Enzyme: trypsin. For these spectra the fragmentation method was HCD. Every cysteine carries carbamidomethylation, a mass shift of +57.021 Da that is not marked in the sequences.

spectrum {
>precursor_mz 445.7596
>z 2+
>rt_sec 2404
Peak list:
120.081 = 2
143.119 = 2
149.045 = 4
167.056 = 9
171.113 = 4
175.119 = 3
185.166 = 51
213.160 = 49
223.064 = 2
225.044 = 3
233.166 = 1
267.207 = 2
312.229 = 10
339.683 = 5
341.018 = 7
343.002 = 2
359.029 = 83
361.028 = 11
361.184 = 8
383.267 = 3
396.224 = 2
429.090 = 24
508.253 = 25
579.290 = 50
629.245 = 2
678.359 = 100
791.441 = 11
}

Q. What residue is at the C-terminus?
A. Arginine [R].

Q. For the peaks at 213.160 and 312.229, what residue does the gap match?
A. That is a gap of 99.069, so it matches valine (V) (residue mass 99.068).

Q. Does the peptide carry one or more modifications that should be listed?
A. Yes; deamidation on Q7.

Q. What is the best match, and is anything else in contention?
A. VLVAFGQ[Deamidated]R (high, 99%)

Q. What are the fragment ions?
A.
mz,ion
120.081,imm(F)
143.119,VA-CO internal
171.113,VA internal
175.119,y1
185.166,a2
213.160,b2
312.229,b3
339.683,y6^2
361.184,y3
383.267,b4
396.224,y7^2
508.253,y4
579.290,y5
678.359,y6
791.441,y7

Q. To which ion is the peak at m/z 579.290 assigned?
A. m/z 579.290 is labelled y5, which refers to the last 5 residues (AFGQR), charge 1+.

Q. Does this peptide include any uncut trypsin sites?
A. Missed sites: 0.

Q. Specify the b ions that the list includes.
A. b2, b3 and b4.

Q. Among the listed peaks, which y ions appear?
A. y1, y3, y4, y5, y6 and y7.